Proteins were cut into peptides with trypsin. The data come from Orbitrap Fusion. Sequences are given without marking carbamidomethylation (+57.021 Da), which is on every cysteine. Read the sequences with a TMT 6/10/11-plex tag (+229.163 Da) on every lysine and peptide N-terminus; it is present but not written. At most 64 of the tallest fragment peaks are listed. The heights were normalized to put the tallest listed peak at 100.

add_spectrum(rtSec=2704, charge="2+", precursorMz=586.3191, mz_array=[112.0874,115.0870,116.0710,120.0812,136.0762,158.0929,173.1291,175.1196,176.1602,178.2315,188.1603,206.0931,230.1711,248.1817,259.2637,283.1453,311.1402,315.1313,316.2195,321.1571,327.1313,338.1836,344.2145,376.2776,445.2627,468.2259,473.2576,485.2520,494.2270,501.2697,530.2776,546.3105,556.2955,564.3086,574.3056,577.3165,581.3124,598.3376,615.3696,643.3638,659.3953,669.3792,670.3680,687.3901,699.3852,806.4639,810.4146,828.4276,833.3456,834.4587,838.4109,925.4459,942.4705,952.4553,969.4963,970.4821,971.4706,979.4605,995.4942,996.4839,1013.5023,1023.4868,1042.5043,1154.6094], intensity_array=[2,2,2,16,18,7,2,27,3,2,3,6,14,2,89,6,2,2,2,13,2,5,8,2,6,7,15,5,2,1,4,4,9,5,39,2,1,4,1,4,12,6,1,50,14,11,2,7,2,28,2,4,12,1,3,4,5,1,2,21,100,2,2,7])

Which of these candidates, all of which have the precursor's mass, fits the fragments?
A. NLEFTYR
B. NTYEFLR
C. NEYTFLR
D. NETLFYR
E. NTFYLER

Answer: D
Matched b and y ions per candidate: 5 for A, 5 for B, 5 for C, 11 for D and 4 for E.

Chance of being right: 99%
Ions assigned: 687.3901 = b4, 574.3056 = b3, 834.4587 = b5, 175.1196 = y1, 136.0762 = imm(Y), 120.0812 = imm(F), 473.2576 = b2, 230.1711 = intact tag, 699.3852 = y5, 321.1571 = y2-NH3, 659.3953 = a4, 806.4639 = a5, 556.2955 = b3-H2O, 344.2145 = b1, 828.4276 = y6, 468.2259 = y3-NH3, 158.0929 = y1-NH3, 283.1453 = internal-FY-CO, 669.3792 = b4-H2O, 445.2627 = a2, 338.1836 = y2, 485.2520 = y3, 598.3376 = y4, 546.3105 = a3, 316.2195 = a1, 311.1402 = internal-FY, 577.3165 = precursor-H2O²⁺, 112.0874 = imm(R-NH3), 810.4146 = y6-H2O, 581.3124 = y4-NH3, 670.3680 = b4-NH3